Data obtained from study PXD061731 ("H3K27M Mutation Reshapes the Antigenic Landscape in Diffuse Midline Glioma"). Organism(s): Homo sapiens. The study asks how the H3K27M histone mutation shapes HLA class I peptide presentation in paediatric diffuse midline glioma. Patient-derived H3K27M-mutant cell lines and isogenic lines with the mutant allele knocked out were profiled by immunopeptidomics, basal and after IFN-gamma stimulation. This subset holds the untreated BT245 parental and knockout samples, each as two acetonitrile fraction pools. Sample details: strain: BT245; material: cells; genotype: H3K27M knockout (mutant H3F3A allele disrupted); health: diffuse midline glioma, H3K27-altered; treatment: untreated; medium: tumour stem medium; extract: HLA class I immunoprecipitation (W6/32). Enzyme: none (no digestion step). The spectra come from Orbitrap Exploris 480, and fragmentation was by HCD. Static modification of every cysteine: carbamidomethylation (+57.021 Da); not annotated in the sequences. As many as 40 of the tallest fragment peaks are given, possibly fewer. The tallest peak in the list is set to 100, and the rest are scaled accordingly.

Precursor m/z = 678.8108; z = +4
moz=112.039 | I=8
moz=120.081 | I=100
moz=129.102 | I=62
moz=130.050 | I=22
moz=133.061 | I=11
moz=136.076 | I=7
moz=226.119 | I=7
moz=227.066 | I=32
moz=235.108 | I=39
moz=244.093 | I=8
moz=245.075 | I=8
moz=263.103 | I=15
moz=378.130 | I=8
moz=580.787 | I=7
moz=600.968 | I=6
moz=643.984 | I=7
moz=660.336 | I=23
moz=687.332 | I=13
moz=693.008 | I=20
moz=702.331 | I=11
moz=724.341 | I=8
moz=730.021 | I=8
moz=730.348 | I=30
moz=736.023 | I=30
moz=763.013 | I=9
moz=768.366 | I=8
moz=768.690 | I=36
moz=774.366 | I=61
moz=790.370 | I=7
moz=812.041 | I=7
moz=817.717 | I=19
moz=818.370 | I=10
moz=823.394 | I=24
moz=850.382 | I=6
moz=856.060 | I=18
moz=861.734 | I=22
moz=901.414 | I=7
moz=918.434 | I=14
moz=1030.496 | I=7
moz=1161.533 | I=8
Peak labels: [(133.061, "y1"), (790.370, "y6"), (918.434, "y7"), (580.787, "y9 2+"), (702.331, "y11 2+"), (600.968, "y14 3+"), (643.984, "y15 3+"), (693.008, "y16 3+"), (736.023, "y17 3+"), (774.366, "y18 3+"), (823.394, "y19 3+"), (861.734, "y20 3+"), (130.050, "b1"), (245.075, "b2"), (817.717, "b19 3+"), (244.093, "y2-H2O"), (1030.496, "y16-NH3 2+"), (227.066, "b2-H2O"), (235.108, "internal DF-CO"), (263.103, "internal DF"), (378.130, "internal DFD"), (120.081, "Imm-F")]
Peptide candidates:
1) (ac)-SDFDEFERQLNENKQERDKEN | 0.99
Modified residues: acetylation on the N-terminus
Elemental formula: C112H170N34O45
Calculated monoisotopic mass: 2711.2059 Da
Error: +3.0 ppm
From protein: Splicing factor U2AF 65 kDa subunit (U2AF2, P26368)
Position in protein: 2-22
Observed mass: 2711.214 Da
Residues the ladder does not order: R8-L10, N11-E12, N13-K14, E16-K19